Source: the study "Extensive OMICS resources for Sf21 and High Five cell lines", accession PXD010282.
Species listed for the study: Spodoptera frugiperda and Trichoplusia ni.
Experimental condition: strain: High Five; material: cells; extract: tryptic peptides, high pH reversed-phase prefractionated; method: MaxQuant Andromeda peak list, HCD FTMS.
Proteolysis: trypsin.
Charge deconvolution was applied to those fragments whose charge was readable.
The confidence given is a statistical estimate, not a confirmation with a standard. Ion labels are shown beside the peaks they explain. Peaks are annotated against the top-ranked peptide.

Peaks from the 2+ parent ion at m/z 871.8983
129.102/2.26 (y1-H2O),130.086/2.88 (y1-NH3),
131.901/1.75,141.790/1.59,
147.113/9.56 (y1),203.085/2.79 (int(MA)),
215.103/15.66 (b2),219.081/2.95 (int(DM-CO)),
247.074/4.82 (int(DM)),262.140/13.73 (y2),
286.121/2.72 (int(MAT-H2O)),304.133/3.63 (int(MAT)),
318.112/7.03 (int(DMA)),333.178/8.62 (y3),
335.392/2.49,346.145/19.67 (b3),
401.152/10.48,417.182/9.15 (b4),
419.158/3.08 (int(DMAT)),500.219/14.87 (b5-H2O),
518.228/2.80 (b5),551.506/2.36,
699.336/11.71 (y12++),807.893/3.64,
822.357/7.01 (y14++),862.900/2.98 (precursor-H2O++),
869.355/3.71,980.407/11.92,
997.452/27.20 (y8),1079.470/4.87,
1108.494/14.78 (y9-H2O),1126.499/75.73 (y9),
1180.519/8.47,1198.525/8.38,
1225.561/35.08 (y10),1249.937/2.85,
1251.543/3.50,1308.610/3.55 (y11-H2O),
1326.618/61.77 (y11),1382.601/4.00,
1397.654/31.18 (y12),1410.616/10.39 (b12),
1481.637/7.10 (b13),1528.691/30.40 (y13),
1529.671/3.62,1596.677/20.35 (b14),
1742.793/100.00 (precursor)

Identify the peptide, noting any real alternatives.
VDMATVESYREEADK, 99%

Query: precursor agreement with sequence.
Theoretical m/z 871.8987; mass error -0.5 ppm.

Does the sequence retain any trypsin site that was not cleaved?
Yes, 1: after R10.

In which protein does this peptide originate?
Uncharacterized protein LOC113506337 isoform X1 (LOC113506337, A0A7E5WXF5, Trichoplusia ni), residues 1012 to 1026.